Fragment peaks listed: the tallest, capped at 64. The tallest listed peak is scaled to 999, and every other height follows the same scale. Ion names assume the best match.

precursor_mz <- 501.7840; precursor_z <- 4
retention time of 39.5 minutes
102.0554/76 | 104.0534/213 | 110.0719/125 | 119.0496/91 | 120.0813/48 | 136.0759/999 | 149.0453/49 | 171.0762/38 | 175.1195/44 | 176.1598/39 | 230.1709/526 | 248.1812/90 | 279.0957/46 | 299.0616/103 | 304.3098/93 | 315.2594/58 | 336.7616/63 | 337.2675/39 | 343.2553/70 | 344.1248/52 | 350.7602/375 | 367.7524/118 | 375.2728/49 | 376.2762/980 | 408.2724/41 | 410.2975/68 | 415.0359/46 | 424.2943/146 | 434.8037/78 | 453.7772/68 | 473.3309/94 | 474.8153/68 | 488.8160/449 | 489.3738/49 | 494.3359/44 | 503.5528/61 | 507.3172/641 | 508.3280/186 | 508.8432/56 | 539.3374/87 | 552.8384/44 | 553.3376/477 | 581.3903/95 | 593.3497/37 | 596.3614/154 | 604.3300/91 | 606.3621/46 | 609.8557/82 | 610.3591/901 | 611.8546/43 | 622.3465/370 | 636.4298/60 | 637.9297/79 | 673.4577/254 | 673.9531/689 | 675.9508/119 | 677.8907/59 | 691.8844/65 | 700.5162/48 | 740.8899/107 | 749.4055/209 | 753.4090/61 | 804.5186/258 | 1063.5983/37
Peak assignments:
102.0554  imm. E
104.0534  imm. M
120.0813  imm. F
136.0759  imm. Y
230.1709  intact tag
279.0957  internal YD
367.7524  b2(2+)
376.2762  y1
424.2943  b3(2+)
488.8160  b4(2+)
507.3172  y2
553.3376  b5(2+)
604.3300  y3-H2O
610.3591  b6(2+)
622.3465  y3
691.8844  b7(2+)
740.8899  b8-NH3(2+)
749.4055  b8(2+)
Proposed peptide: (tmt)-FK(tmt)LEENYDMK(tmt) [very strong, 99%]
Modified residues: a TMT 6/10/11-plex tag on the N-terminus, a TMT 6/10/11-plex tag on K2 and a TMT 6/10/11-plex tag on K10 | Elemental formula: C83[13C]12H149N16[15N]3O25S | Monoisotopic mass: 2003.1006 Da | Backbone bonds with an ion: 8 of 9 | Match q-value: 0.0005 | Taxon: Rattus norvegicus

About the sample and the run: The origin of the sample is Rattus norvegicus. Proteolysis: trypsin. The instrument was Q Exactive HF, and the fragmentation method was HCD.